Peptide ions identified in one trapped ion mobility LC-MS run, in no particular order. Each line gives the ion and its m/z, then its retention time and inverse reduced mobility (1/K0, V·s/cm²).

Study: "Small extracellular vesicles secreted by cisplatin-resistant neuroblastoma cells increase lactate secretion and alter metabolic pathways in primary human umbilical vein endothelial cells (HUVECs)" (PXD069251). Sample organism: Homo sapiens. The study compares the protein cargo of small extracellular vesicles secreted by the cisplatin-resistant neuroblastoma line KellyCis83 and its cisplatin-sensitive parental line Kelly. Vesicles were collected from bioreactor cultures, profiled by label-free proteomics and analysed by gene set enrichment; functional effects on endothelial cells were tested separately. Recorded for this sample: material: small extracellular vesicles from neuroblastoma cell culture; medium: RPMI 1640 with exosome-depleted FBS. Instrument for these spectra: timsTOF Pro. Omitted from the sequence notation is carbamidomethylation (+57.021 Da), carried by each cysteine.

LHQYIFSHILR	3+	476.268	27.7	0.810
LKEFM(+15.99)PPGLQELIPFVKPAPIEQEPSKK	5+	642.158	45.6	0.919
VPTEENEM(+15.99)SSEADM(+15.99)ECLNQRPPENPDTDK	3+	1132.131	19.2	1.020
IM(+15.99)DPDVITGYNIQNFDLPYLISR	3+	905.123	57.0	1.012
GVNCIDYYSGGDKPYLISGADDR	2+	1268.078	32.8	1.277
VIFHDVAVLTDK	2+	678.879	30.8	1.010
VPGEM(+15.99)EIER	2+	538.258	14.5	0.845
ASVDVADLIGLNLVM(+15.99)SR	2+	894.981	53.4	1.213
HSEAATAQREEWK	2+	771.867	9.4	1.069
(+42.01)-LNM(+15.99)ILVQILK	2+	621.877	55.1	0.951
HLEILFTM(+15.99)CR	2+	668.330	29.5	0.962
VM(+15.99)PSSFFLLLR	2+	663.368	52.2	0.955
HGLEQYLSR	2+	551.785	19.3	0.887
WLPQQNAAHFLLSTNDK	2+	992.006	36.1	1.173
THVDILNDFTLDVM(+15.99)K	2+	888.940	41.6	1.114
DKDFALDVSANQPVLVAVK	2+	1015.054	40.2	1.189
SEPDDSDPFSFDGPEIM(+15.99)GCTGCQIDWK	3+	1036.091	46.1	1.003
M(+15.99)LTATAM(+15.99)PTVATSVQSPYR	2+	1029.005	27.7	1.168
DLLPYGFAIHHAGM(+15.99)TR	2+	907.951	31.8	1.218
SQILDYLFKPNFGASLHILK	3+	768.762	51.2	0.990
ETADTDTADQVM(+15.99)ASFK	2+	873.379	24.0	1.070
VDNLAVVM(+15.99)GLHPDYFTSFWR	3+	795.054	51.5	0.931
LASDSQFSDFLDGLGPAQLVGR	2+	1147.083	55.0	1.246
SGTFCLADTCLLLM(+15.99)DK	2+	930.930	45.4	1.155
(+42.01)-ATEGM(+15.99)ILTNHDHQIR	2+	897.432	21.3	1.133
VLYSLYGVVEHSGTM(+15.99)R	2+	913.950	32.5	1.202
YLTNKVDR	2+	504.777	9.7	0.853
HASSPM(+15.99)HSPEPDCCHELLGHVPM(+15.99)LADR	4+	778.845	24.2	0.962
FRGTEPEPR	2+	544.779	9.5	0.866
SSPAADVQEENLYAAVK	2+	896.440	26.9	1.149
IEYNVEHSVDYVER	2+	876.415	25.4	1.139
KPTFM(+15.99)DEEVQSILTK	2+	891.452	30.7	1.109
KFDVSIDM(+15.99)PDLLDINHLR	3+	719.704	41.9	0.978
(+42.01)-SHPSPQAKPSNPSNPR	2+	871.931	9.5	1.069
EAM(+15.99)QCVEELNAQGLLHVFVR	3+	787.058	47.6	1.050
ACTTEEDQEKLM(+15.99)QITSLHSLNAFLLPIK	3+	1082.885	48.9	1.145
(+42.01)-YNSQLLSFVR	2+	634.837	47.0	0.943
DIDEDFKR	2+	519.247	14.7	0.838
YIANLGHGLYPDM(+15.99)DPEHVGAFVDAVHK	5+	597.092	35.9	0.903
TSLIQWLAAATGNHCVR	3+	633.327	49.6	0.924
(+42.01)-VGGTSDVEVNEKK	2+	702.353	12.5	1.032
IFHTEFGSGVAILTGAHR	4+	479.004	34.3	0.821
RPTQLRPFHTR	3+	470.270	9.5	0.789
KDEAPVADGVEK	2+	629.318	10.7	0.922
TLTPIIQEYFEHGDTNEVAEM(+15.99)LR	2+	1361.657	45.5	1.368
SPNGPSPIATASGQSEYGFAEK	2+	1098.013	29.0	1.198
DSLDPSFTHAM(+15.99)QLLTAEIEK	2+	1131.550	47.0	1.264
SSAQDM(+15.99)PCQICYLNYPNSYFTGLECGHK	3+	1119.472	42.0	1.048
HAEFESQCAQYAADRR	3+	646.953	12.5	0.909